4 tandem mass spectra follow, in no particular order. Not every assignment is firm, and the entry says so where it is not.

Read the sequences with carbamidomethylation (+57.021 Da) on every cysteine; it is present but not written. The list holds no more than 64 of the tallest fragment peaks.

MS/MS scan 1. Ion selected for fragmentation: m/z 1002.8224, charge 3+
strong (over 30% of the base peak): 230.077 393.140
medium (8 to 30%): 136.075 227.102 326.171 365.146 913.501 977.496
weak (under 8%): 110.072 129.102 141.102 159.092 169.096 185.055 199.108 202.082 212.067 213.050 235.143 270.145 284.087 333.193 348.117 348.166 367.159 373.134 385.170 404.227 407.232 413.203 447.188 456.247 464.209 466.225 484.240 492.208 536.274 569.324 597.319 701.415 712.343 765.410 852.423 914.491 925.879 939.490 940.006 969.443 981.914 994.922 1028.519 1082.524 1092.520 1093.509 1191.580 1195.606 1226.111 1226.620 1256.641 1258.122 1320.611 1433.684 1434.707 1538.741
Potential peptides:
1) DNYVPEVSALDQEIIEVDPDTKEM(ox)LK (90%)
Modified residues: oxidation on M24
Theoretical neutral mass: 3005.4427 Da
From protein: Small ribosomal subunit protein eS17 (RPS17, P08708)
Peak labels: y1-H2O (129.102) | imm. Y (136.075) | internal-PE-CO (199.108) | a2 (202.082) | b2-H2O (212.067) | b2-NH3 (213.050) | internal-PE (227.102) | b2 (230.077) | internal-VPE (326.171) | a3 (365.146) | internal-DQE (373.134) | b3 (393.140) | y3 (407.232) | internal-PEVS (413.203) | internal-PEVSA (484.240) | b4 (492.208) | y4 (536.274) | internal-PEVSAL (597.319) | y6-CH4SO (701.415) | y6 (765.410) | y8-CH4SO (913.501) | y8 (977.496) | y9-CH4SO (1028.519) | y9 (1092.520) | y10 (1191.580) | y11-CH4SO (1256.641) | y22(2+) (1258.122)

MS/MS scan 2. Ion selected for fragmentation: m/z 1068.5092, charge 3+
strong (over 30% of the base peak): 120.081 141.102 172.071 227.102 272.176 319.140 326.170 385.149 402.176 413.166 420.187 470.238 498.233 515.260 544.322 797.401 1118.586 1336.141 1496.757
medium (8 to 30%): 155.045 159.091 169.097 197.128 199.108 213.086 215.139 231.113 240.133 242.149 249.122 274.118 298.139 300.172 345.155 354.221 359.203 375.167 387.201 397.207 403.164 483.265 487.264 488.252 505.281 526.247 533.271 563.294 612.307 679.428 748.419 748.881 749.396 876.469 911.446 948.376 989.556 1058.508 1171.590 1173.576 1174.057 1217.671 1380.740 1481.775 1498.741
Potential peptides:
1) LWPAEDM(ox)PFTESGMVPDILFNPHGFPSR (50%)
2) LWPAEDMPFTESGM(ox)VPDILFNPHGFPSR (40%)
From protein: DNA-directed RNA polymerase I subunit RPA2 (POLR1B, Q9H9Y6)
Peak labels (top candidate): imm. F (120.081) | imm. W (159.091) | a2 (272.176) | internal-PAE (298.139) | b2 (300.172) | internal-PDI (326.170) | y3 (359.203) | internal-SGMV (375.167) | internal-PAED (413.166) | y4-H2O (488.252) | y5 (563.294) | y13(2+) (748.881) | y7 (797.401) | y8 (911.446) | y9 (1058.508) | y10 (1171.590) | y13 (1496.757)

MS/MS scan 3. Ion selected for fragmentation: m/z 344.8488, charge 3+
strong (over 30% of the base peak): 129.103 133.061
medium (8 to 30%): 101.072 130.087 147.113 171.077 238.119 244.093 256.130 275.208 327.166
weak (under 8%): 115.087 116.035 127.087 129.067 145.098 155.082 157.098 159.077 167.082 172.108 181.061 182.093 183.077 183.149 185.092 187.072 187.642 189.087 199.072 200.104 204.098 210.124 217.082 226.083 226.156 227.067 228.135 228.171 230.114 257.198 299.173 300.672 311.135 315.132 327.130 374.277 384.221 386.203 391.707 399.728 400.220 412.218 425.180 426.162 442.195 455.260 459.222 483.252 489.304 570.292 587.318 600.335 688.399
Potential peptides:
1) TDQAQDVKK (99%)
Modified residues: none
Theoretical neutral mass: 1031.5247 Da
From protein: Signal recognition particle 9 kDa protein (SRP9, P49458)
Peak labels: imm. Q (101.072) | y1-H2O (129.103) | y1-NH3 (130.087) | y1 (147.113) | y3(2+) (187.642) | a2 (189.087) | b2-H2O (199.072) | b2 (217.082) | y2-H2O (257.198) | y2 (275.208) | y5-NH3(2+) (300.672) | b3-H2O (327.130) | y3 (374.277) | y7-H2O(2+) (399.728) | y7-NH3(2+) (400.220) | y4 (489.304) | y5-NH3 (600.335) | y6 (688.399)

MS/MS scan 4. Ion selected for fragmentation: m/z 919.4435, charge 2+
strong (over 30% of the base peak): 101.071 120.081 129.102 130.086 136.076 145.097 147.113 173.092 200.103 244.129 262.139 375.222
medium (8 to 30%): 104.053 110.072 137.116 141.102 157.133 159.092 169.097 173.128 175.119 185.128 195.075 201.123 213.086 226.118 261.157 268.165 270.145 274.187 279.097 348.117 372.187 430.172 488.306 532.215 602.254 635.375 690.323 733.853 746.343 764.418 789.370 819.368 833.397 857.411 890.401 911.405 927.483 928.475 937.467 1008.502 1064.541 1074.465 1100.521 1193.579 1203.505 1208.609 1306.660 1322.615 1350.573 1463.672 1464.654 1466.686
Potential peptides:
1) TAAQCLEHYEFLLDK (99%)
Modified residues: only the fixed ones
Theoretical neutral mass: 1836.8716 Da
From protein: Cell division cycle 5-like protein (CDC5L, Q99459)
Peak labels: imm. Q (101.071) | imm. H (110.072) | imm. F (120.081) | y1-H2O (129.102) | y1-NH3 (130.086) | imm. Y (136.076) | a2 (145.097) | y1 (147.113) | b2 (173.092) | internal-AQ (200.103) | b3-H2O (226.118) | b3 (244.129) | y2 (262.139) | b4 (372.187) | y3 (375.222) | internal-EHY (430.172) | y4 (488.306) | b5 (532.215) | b10(2+) (602.254) | y5 (635.375) | y11(2+) (733.853) | y6 (764.418) | y12-NH3(2+) (789.370) | y13(2+) (833.397) | b8 (911.405) | y7 (927.483) | y8 (1064.541) | b9 (1074.465) | y9 (1193.579) | b10 (1203.505) | y10 (1306.660) | b11 (1350.573) | b12 (1463.672) | y11 (1466.686)

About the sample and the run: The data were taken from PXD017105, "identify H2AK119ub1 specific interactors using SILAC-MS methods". The sample under study is from Homo sapiens. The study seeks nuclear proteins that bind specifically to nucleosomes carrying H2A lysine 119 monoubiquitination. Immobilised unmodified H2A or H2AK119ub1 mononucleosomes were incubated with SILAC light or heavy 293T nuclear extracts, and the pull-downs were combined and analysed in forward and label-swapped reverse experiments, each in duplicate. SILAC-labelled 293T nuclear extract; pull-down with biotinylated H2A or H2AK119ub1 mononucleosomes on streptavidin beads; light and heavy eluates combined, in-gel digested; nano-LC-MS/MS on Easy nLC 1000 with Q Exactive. Conditions of this sample: strain: HEK293T; material: nuclear extract pull-down; extract: mononucleosome pull-down, in-gel digest; bait: H2AK119ub1 mononucleosome and unmodified H2A mononucleosome mixed. Digestion: trypsin. Tandem mass spectra were obtained on Q Exactive by means of HCD fragmentation.